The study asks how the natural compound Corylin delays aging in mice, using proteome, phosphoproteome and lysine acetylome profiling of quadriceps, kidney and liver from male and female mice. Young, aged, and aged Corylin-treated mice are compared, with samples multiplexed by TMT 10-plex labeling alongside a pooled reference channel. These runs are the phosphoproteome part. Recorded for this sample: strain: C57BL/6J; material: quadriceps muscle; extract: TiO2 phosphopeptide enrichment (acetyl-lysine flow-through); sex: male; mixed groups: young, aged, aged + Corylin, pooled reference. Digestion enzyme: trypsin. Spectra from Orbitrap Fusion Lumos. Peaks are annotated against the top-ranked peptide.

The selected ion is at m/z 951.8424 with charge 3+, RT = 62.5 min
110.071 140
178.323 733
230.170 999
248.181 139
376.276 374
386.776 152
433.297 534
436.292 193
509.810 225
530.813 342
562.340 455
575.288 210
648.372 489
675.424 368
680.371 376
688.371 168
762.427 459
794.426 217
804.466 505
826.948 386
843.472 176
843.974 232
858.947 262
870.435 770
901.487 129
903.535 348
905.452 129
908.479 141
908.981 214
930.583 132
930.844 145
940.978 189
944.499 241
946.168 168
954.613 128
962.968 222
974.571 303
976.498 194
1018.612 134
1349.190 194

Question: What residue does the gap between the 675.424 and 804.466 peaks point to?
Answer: The difference is 129.042, which corresponds to glutamate (E), residue mass 129.043.

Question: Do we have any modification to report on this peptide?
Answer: Yes, this peptide has a TMT 6/10/11-plex tag on the N-terminus, a TMT 6/10/11-plex tag on K2, oxidation on M5 and a TMT 6/10/11-plex tag on K19.

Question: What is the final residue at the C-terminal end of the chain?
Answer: Lysine, written K.

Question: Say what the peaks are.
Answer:
376.276  y1 +K(tmt)
433.297  y2 +G
562.340  y3 +E
675.424  y4 +I
804.466  y5 +E
903.535  y6 +V
974.571  y7 +A
436.292  b4++
1018.612  b5 +M(ox)
509.810  b5++
680.371  b8++ +PED
794.426  b10++ +ID
858.947  b11++ +E
954.613  b5-CH4SO
946.168  prec-NH3+++
230.170  tag ion

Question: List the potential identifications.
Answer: (tmt)-VK(tmt)NAM(ox)PEDIDEYAVEIEGK(tmt) (confident)

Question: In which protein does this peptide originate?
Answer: Titin (Ttn, A2ASS6), residues 13155 to 13173.

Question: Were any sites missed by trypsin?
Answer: Missed cleavages: 1; C-terminal to K2.

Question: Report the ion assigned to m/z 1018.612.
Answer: The ion b5 gives the peak at m/z 1018.612; it corresponds to the first 5 residues (VKNAM), charge 1+.